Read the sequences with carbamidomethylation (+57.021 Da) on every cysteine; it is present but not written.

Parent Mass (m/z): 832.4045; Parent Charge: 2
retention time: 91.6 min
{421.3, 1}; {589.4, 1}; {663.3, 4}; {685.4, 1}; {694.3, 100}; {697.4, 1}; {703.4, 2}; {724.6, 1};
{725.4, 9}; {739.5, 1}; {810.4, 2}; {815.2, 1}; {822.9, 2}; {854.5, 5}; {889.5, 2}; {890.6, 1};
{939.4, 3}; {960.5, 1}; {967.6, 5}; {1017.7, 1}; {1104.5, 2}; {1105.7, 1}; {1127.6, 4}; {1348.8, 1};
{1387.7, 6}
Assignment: YIPYCIEPSLGADR(+10.01)
P(correct): 0.90
Runners-up: none
Mods: a heavy SILAC label on R14
Formula: C68[13C]6H112N14[15N]4O23S
Monoisotopic mass: 1662.7951 Da
Error: -0.4 ppm
Explained intensity: 83%
Bond coverage: 5 of 13
Source protein: Glycine--tRNA ligase (glyQS, A6QHA8)
Taxon: Staphylococcus aureus
Order not shown by the fragments: Y1-I2, P3-Y4, P8-R14
Annotation: y12++ (694.3), y7 (725.4), y12 (1387.7), y9 (967.6), y8 (854.5), y10 (1127.6), b7 (939.4), b6 (810.4)

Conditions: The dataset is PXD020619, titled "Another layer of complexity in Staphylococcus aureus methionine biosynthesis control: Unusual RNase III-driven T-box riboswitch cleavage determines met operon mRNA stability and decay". Sample source (organism): Staphylococcus aureus subsp. aureus str. Newman. Peptides were generated by digestion with trypsin. The technique used to fragment the peptides was CID. Low-resolution MS/MS; allow 0.5 m/z on fragment masses.